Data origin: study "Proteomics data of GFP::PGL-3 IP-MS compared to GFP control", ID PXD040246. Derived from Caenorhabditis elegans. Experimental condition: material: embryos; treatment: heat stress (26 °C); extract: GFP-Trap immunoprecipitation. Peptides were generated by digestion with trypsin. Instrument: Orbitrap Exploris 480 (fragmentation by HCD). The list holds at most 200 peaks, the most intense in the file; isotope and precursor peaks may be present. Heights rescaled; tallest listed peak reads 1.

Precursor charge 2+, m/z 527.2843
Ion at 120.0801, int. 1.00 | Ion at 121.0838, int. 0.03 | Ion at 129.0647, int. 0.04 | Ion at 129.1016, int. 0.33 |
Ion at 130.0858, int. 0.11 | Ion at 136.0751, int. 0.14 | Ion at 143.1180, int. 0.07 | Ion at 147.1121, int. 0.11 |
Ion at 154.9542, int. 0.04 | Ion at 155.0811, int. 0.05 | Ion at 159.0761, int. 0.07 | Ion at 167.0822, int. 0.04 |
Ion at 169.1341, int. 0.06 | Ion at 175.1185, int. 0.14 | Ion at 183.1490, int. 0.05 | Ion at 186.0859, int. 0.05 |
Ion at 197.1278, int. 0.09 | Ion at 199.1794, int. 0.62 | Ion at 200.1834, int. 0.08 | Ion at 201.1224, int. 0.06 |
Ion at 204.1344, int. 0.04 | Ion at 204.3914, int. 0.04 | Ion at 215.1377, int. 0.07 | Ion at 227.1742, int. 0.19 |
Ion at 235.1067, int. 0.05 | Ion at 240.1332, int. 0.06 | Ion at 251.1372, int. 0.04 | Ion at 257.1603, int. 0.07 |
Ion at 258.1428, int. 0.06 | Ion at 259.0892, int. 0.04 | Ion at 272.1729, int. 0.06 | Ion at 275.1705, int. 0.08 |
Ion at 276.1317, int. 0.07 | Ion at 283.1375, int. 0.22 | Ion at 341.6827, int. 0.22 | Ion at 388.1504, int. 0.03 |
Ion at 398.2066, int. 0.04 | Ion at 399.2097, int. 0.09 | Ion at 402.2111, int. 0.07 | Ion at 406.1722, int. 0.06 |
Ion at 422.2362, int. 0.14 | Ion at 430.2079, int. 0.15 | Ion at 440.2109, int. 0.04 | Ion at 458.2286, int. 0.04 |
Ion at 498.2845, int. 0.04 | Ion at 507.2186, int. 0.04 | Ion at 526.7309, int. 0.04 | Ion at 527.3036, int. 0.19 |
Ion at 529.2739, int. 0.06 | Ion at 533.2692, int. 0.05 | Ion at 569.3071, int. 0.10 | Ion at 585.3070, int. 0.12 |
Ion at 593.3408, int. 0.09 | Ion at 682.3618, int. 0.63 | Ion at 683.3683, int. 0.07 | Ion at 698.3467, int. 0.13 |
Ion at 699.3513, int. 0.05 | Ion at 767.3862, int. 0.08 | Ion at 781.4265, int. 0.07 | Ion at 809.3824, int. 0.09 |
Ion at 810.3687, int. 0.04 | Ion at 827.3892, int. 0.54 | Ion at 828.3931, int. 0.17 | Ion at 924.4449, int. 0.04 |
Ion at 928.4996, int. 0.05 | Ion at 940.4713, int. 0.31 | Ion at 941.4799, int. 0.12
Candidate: ILEEFFQK - 99%
Modified residues: none
Theoretical neutral mass: 1052.5542 Da
Precursor error: -0.2 ppm
Cleavages seen: 7 of 7
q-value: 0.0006
Protein match: Homeobox domain-containing protein (ceh-100, Q7K714)
Stretches of unproven order: none
Identified fragments:
120.0801	imm F
121.0838	imm F iso1
129.1016	y1-H2O
130.0858	y1-NH3
147.1121	y1
199.1794	a2
200.1834	a2 iso1
227.1742	b2
257.1603	y2-H2O
258.1428	y2-NH3
259.0892	int(EE)
275.1705	y2
276.1317	int(FQ)
422.2362	y3
569.3071	y4
698.3467	y5
699.3513	y5 iso1
809.3824	y6-H2O
810.3687	y6-NH3
827.3892	y6
828.3931	y6 iso1
940.4713	y7
941.4799	y7 iso1